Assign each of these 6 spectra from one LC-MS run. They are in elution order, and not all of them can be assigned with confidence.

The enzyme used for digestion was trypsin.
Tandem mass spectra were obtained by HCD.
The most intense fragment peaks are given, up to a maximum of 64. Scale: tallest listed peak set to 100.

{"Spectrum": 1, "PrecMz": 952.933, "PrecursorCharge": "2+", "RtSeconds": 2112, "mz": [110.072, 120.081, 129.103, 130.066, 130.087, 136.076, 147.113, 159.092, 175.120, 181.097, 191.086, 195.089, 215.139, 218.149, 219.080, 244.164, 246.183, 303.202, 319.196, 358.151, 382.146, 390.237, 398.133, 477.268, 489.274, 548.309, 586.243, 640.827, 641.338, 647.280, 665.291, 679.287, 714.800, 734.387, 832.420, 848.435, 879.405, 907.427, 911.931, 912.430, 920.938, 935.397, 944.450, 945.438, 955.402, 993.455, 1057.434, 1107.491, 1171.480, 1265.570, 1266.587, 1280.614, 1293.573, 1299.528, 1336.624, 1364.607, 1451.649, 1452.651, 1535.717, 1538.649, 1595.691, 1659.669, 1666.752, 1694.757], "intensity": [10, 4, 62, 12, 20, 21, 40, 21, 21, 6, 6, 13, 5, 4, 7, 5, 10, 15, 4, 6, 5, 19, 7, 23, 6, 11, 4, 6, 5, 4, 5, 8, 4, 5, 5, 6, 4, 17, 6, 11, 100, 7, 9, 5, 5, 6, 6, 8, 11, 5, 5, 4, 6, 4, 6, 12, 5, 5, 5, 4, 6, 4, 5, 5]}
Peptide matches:
1) M[Oxidation]AYQDRFENWASSGVK, probability 99%
Observed mass: 1903.851 Da | Order taken from the database: Q4-D5, R6-E8
Peak identities: precursor-CH4SO++ (920.938) | y1-H2O (129.103) | y1 (147.113) | y5 (477.268) | immonium W (159.092) | immonium Y (136.076) | y1-NH3 (130.087) | y4 (390.237) | y3 (303.202) | b11-CH4SO (1364.607) | y6 (548.309) | b9 (1171.480) | y2 (246.183) | y10-NH3 (1107.491) | b10++ (679.287) | b2 (219.080) | b14-CH4SO (1595.691) | a2 (191.086) | b10-CH4SO (1293.573) | b8 (1057.434) | y8 (848.435) | y11++ (640.827) | y7 (734.387) | b3 (382.146) | b15-CH4SO (1694.757) | y15++ (879.405) | immonium F (120.081) | y11 (1280.614) | b9++ (586.243) | b11++ (714.800) | b14 (1659.669)

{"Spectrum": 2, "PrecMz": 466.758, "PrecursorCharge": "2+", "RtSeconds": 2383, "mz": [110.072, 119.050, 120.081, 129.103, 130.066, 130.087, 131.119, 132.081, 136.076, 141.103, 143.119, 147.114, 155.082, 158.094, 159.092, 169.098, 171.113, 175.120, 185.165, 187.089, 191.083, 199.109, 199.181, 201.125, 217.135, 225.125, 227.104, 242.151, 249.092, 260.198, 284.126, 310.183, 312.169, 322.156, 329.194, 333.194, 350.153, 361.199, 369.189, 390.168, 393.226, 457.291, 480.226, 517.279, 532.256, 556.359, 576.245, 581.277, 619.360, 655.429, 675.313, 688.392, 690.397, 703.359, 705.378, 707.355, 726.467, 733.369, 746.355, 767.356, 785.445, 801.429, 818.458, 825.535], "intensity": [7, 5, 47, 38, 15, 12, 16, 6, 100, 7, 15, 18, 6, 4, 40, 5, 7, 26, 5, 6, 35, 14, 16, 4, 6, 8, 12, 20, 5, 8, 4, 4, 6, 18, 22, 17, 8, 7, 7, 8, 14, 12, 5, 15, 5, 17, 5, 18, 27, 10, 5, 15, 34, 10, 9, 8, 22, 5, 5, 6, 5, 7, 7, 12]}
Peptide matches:
1) FPGEIELK, probability 40%
2) FPGELELK, probability 40%
Observed mass: 931.501 Da
Peak identities (first sequence): immonium F (120.081) | y1-H2O (129.103) | y1 (147.114) | y6 (688.392) | y7++ (393.226) | y1-NH3 (130.087) | y2 (260.198) | a2 (217.135) | y7 (785.445)

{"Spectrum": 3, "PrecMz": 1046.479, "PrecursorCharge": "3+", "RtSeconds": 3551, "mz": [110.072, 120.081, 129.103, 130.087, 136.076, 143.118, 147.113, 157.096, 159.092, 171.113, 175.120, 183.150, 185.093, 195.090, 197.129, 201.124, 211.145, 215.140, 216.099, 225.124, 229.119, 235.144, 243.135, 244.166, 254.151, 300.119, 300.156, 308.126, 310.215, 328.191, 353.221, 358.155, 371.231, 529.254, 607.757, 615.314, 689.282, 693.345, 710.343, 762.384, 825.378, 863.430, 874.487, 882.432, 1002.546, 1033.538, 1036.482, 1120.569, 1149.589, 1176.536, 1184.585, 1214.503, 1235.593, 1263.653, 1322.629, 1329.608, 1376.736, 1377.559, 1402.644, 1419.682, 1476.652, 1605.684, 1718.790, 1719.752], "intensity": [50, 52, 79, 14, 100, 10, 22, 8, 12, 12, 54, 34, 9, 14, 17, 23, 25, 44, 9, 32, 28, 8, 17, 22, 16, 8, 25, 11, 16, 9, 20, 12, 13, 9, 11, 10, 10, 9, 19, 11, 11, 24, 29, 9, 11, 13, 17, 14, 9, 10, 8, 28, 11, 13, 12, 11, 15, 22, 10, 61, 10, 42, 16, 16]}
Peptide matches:
1) SGYFDETREEYVEIPSDSGITFNEQPK, probability 99%
Observed mass: 3136.415 Da | Order taken from the database: S1-Y3, F4-E10, G19-I20, N23-Q25
Peak identities: immonium Y (136.076) | y1-H2O (129.103) | y13 (1419.682) | immonium F (120.081) | b13 (1605.684) | b10 (1214.503) | y7 (863.430) | y2 (244.166) | b11 (1377.559) | y1 (147.113) | y13++ (710.343) | y10 (1120.569) | y1-NH3 (130.087) | y9 (1033.538) | y12 (1322.629) | b10++ (607.757) | y6 (762.384) | y11 (1235.593) | b3 (308.126) | y13-NH3 (1402.644) | b12 (1476.652) | y5 (615.314) | b11++ (689.282) | int(PSD) (300.119)

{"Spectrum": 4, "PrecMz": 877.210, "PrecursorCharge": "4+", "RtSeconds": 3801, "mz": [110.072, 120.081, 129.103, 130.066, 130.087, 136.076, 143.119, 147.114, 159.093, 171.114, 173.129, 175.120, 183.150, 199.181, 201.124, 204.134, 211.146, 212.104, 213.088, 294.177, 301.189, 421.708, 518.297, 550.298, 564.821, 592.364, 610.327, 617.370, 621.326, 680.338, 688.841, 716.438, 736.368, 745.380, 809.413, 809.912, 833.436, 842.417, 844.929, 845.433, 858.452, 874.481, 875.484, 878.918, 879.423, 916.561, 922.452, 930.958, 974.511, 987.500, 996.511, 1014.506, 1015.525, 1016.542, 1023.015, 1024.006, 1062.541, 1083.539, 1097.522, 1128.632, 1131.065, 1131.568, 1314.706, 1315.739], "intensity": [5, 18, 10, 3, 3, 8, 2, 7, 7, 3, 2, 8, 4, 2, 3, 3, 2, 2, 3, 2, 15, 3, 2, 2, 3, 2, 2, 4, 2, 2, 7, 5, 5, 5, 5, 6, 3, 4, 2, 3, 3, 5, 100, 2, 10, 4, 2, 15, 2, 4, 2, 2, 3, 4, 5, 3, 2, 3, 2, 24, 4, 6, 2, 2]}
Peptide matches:
1) HRPIHYVAASEDLQAGDIAFSVPDSLVVTLER, probability 90%
Observed mass: 3504.811 Da | Order taken from the database: H1-D12, G16-D17, F20-V22, P23-D24, S25-L26, T29-E31
Peak identities: y10 (1128.632) | immonium F (120.081) | b17++ (930.958) | immonium Y (136.076) | y1 (175.120) | b12++ (688.841) | b21-NH3++ (1131.568) | b14++ M+1 (809.912) | b13++ (745.380) | b14++ (809.413) | b13-H2O++ (736.368) | immonium H (110.072) | b19++ (1023.015) | y6 (716.438) | y5 (617.370) | y8 (916.561) | b21-H2O++ (1131.065) | b18++ (987.500) | y10++ (564.821) | b15++ M+1 (845.433) | b15++ (844.929) | b12-NH3++ (680.338) | b17-NH3++ (922.452) | y4 (518.297) | b19-NH3++ (1014.506)

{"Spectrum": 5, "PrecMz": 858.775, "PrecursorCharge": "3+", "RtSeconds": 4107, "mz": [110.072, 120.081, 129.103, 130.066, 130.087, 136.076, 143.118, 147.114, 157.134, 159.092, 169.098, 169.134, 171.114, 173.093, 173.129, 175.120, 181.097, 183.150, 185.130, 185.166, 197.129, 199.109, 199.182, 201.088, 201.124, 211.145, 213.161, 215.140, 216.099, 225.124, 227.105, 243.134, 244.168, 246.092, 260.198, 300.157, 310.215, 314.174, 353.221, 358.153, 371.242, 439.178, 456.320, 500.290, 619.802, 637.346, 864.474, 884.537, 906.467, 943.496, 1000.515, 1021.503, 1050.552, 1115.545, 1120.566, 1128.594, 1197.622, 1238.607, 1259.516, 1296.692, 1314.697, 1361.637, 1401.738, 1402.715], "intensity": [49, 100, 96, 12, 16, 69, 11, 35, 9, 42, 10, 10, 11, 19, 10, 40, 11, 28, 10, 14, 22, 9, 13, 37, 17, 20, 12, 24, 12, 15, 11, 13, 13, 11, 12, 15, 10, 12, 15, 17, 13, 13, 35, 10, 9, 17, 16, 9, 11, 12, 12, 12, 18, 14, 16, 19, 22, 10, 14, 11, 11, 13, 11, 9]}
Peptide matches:
1) SKDGGLDVIETYVFWNIHEPVR, probability 60%
2) SKDGGLDVIETYVFWNLHEPVR, probability 25%
Observed mass: 2573.303 Da
Peak identities (first sequence): immonium F (120.081) | immonium Y (136.076) | immonium H (110.072) | immonium W (159.092) | y1 (175.120) | y9 (1197.622) | y8 (1050.552) | y5 (637.346) | y7 (864.474) | y3 (371.242) | y10 (1296.692) | y4 (500.290) | b2-NH3 (199.109)
Probably mixed in: AEISSVDEWELPVLK/2 at m/z 857.95, with y1 (147.114) | b2 (201.088) | y2 (260.198) | b3 (314.174) | y4 (456.320) | y9 (1128.594) | y11 (1314.697) | y12 (1401.738)

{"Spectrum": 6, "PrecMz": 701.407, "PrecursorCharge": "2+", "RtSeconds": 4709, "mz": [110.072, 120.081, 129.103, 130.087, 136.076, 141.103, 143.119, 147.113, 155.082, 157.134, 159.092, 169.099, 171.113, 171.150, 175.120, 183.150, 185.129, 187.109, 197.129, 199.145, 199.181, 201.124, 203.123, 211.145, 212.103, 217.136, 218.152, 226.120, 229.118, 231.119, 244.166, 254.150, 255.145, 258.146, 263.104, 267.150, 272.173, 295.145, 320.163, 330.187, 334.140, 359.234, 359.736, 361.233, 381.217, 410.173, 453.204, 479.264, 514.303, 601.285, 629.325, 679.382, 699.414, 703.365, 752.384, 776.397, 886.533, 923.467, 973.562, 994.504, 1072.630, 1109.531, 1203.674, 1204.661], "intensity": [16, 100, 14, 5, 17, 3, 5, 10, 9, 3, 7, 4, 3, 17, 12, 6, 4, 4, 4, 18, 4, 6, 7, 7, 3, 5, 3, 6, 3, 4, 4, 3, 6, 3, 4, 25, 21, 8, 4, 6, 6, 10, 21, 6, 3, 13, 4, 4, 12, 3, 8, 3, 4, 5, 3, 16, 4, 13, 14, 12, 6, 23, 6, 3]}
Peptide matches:
1) VVMVSGLLDDLLK, probability 90%
Observed mass: 1400.799 Da | Order taken from the database: G6-L12
Peak identities: b2 (199.145) | a2 (171.150) | y1-H2O (129.103) | y9 (973.562) | y1 (147.113) | y11 (1203.674) | y10 (1072.630) | b3 (330.187) | y1-NH3 (130.087) | y8 (886.533)